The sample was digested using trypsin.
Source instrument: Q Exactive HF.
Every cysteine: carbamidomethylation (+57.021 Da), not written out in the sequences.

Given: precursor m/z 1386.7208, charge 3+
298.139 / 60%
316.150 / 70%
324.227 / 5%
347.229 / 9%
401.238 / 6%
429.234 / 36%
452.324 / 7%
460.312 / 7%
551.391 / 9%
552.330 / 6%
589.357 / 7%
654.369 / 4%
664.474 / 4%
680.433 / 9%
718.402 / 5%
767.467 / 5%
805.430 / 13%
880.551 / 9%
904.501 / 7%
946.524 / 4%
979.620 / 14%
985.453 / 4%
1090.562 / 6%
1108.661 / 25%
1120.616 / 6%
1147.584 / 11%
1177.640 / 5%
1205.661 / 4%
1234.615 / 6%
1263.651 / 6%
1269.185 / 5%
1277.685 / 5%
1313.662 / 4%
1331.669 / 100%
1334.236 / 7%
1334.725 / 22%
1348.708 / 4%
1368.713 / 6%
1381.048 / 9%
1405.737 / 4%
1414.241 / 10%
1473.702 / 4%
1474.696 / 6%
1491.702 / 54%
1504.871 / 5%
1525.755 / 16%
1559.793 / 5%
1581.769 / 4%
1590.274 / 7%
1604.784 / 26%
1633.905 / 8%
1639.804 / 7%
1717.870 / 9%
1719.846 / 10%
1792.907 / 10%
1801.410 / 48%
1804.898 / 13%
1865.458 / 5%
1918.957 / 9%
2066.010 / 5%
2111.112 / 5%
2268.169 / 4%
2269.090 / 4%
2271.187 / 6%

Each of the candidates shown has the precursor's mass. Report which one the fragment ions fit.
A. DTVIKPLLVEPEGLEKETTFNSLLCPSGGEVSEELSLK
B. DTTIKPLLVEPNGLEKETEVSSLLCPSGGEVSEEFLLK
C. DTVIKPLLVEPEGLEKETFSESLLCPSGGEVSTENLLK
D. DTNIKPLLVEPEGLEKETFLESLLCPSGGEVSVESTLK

A, namely DTVIKPLLVEPEGLEKETTFNSLLCPSGGEVSEELSLK.

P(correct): 99%
Ions assigned: y13 at 1331.669, b3 at 316.150, b3-H2O at 298.139, y14 at 1491.702, y33^2+ at 1801.410, b4 at 429.234, y15 at 1604.784, b10 at 1108.661, y28^2+ at 1525.755, b9 at 979.620, y7 at 805.430, y17 at 1804.898, y11 at 1147.584, b25^2+ at 1414.241, y33-NH3^2+ at 1792.907, y3 at 347.229, b8 at 880.551, y18 at 1918.957, precursor-NH3^3+ at 1381.048, y16 at 1717.870, b15 at 1633.905, y8 at 904.501, b24^2+ at 1334.236, y4 at 460.312, y30^2+ at 1639.804, y5 at 589.357, y29^2+ at 1590.274, internal IKPL at 452.324, y12 at 1234.615, y14-H2O 13C at 1474.696, a4 at 401.238, y10 at 1090.562, b20^2+ at 1120.616, b7 at 767.467, y19 at 2066.010, y34^2+ at 1865.458, y6 at 718.402, internal PLL at 324.227, b23^2+ at 1277.685, b14 at 1504.871, y13-H2O at 1313.662, b25-NH3^2+ at 1405.737, y29-NH3^2+ at 1581.769, y14-H2O at 1473.702